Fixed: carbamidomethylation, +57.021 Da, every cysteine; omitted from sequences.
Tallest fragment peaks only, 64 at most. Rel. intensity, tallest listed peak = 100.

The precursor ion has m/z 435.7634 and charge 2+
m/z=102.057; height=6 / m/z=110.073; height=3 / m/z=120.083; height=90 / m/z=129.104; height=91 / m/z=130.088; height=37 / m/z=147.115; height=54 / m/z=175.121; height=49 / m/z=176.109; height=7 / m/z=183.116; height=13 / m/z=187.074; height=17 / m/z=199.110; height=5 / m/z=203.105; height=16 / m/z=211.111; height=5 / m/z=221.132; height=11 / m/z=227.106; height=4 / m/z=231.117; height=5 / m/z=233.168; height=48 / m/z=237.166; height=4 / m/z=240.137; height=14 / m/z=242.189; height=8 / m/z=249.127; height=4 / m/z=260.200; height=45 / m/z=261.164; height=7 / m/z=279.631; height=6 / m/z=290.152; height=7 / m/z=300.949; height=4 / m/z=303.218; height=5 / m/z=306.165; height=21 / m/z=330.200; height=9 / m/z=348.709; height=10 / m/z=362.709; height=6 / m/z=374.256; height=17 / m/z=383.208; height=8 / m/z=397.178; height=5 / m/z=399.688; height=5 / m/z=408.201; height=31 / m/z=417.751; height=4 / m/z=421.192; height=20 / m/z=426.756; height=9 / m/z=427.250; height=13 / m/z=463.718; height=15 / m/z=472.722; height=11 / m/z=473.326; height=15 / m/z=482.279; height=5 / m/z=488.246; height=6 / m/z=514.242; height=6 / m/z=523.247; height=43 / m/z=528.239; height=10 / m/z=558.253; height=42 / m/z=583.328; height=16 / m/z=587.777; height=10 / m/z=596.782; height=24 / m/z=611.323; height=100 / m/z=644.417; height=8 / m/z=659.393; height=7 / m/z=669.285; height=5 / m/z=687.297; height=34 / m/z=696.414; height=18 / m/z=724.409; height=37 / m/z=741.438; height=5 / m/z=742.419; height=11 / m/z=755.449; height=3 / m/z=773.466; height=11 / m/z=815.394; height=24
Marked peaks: imm. E at 102.057; y1-H2O at 129.104; y1-NH3 at 130.088; y1 at 147.115; a2 at 199.110; b2 at 227.106; y2-H2O at 242.189; y2 at 260.200; b5²⁺ at 306.165; b6²⁺ at 362.709; b3 at 383.208; precursor-H2O²⁺ at 426.756; precursor-NH3²⁺ at 427.250; b4 at 482.279; a5 at 583.328; b5 at 611.323; y5 at 644.417; a6 at 696.414; b6 at 724.409; y6-H2O at 755.449; y6 at 773.466
Candidate peptides:
1. PERVELK	99%
Calculated mass: 869.4971 Da; Precursor mass error: +17.4 ppm; Intensity explained: 42%; Bond coverage: 6 of 6; Protein match: Large ribosomal subunit protein bL33 (rpmG, A0A1D2L7K7); Position in protein: 27-33; Species: Brochothrix thermosphacta; Order not fixed by the main ion series: none

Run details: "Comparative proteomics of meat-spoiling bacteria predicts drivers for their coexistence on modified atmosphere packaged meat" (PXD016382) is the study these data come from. Sample details: material: bacterial cells; medium: meat simulation medium; time: exponential growth phase. Digestion enzyme: trypsin. How were the spectra acquired? On Q Exactive HF-X, using HCD.